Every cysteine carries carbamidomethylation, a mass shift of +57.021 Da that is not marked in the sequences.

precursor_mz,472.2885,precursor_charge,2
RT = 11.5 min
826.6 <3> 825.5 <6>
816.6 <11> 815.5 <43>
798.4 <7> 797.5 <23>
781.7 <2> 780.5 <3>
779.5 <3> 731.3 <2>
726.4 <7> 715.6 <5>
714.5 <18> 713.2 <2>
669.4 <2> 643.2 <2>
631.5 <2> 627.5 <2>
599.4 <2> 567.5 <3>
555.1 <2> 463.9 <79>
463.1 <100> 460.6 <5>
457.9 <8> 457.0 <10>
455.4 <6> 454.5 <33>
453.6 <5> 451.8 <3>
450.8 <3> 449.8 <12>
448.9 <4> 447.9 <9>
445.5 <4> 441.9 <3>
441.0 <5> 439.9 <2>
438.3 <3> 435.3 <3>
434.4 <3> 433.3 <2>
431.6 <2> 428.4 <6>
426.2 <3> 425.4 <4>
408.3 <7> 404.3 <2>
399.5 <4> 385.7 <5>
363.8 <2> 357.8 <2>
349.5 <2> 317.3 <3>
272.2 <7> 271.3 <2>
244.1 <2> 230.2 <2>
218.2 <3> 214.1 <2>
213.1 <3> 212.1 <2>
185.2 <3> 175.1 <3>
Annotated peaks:
m/z 218.2: y2
m/z 317.3: y3
m/z 454.5: y4
m/z 567.5: y5
m/z 714.5: y6
m/z 357.8: y6²⁺
m/z 815.5: y7
m/z 230.2: b2
m/z 627.5: b5
m/z 726.4: b6
m/z 797.5: b7
m/z 213.1: b2-NH3
m/z 779.5: b7-H2O
m/z 780.5: b7-NH3
m/z 463.1: prec-H2O²⁺
m/z 455.4: y4 isotope
m/z 715.6: y6 isotope
m/z 816.6: y7 isotope
Peptide call: KTFIHVAK - 99%
Modified residues: none
Elemental formula: C45H74N12O10
Precursor mass error: -2.8 ppm
Explained intensity: 52%
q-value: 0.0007
Protein: Glycerol-3-phosphate dehydrogenase [NAD(P)+] (gpsA, A6QH23)
Taxon: Staphylococcus aureus
Precursor neutral mass: 942.562 Da
Order not fixed by the main ion series: none

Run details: Sample organism: Staphylococcus aureus subsp. aureus str. Newman. Sample details: strain: Newman; material: cells; medium: chemically defined medium without methionine; treatment: methionine addition after methionine deprivation; dose: 10 mM methionine; time: 60 min after methionine addition; method: Orbitrap Elite, label-free. Peptides were produced with trypsin as the protease. Fragmentation mode: CID. Fragment m/z values are accurate only to about 0.5.